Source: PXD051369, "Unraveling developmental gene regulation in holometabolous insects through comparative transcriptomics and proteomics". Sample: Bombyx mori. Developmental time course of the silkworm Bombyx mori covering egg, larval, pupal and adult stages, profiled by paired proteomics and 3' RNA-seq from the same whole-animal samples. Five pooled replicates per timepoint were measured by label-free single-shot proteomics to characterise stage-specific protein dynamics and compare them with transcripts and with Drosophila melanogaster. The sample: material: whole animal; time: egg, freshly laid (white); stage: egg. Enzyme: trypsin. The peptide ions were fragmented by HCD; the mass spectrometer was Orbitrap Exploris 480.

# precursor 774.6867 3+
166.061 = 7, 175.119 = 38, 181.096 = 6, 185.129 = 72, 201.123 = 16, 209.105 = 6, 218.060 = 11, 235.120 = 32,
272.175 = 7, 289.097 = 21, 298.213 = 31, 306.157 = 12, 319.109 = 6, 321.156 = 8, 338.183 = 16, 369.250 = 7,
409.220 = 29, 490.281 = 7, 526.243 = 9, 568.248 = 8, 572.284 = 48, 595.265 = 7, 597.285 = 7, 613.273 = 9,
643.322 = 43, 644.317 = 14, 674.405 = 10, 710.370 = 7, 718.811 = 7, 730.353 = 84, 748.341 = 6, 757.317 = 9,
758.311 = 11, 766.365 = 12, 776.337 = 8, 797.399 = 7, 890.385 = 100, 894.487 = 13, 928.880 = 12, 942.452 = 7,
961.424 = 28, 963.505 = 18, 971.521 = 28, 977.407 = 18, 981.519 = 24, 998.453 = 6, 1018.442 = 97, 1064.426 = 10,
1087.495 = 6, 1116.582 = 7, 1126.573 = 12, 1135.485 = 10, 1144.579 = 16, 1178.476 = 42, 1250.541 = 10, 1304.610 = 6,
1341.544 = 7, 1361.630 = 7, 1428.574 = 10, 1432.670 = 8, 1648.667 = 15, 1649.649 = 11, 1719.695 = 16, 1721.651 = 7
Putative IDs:
1. AIIAPHAGYSYC[Carbamidomethyl]GAC[Carbamidomethyl]SAYAYR 0.99
PTMs: carbamidomethylation on C12 and carbamidomethylation on C15
Elemental formula: C103H148N28O30S2
Theoretical neutral mass: 2321.0358 Da
Precursor error: +1.1 ppm
Matched intensity: 80%
Bond coverage: 18 of 20
Protein: Protein MEMO1 (A0A8R2AJF4)
Protein positions: 40-60
Species: Bombyx mori
Measured neutral mass: 2321.038 Da
Ion assignments:
166.061 = 7 (?), 175.119 = 38 (y1), 181.096 = 6 (?), 185.129 = 72 (b2), 201.123 = 16 (?), 209.105 = 6 (int(HA)), 218.060 = 11 (int(C[Carbamidomethyl]G)), 235.120 = 32 (int(PH)),
272.175 = 7 (?), 289.097 = 21 (int(C[Carbamidomethyl]GA)), 298.213 = 31 (b3), 306.157 = 12 (int(APH)), 319.109 = 6 (int(AC[Carbamidomethyl]S)), 321.156 = 8 (y2-NH3), 338.183 = 16 (y2), 369.250 = 7 (b4),
409.220 = 29 (y3), 490.281 = 7 (?), 526.243 = 9 (int(PHAGY)), 568.248 = 8 (?), 572.284 = 48 (y4), 595.265 = 7 (?), 597.285 = 7 (?), 613.273 = 9 (int(PHAGYS)),
643.322 = 43 (y5), 644.317 = 14 (?), 674.405 = 10 (b7), 710.370 = 7 (?), 718.811 = 7 (?), 730.353 = 84 (y6), 748.341 = 6 (?), 757.317 = 9 (?),
758.311 = 11 (?), 766.365 = 12 (?), 776.337 = 8 (?), 797.399 = 7 (?), 890.385 = 100 (y7), 894.487 = 13 (b9), 928.880 = 12 (y16++), 942.452 = 7 (?),
961.424 = 28 (y8), 963.505 = 18 (b10-H2O), 971.521 = 28 (?), 977.407 = 18 (y17++), 981.519 = 24 (b10), 998.453 = 6 (?), 1018.442 = 97 (y9), 1064.426 = 10 (?),
1087.495 = 6 (?), 1116.582 = 7 (a11), 1126.573 = 12 (b11-H2O), 1135.485 = 10 (?), 1144.579 = 16 (b11), 1178.476 = 42 (y10), 1250.541 = 10 (?), 1304.610 = 6 (b12),
1341.544 = 7 (y11), 1361.630 = 7 (b13), 1428.574 = 10 (y12), 1432.670 = 8 (b14), 1648.667 = 15 (y14), 1649.649 = 11 (?), 1719.695 = 16 (y15), 1721.651 = 7 (?)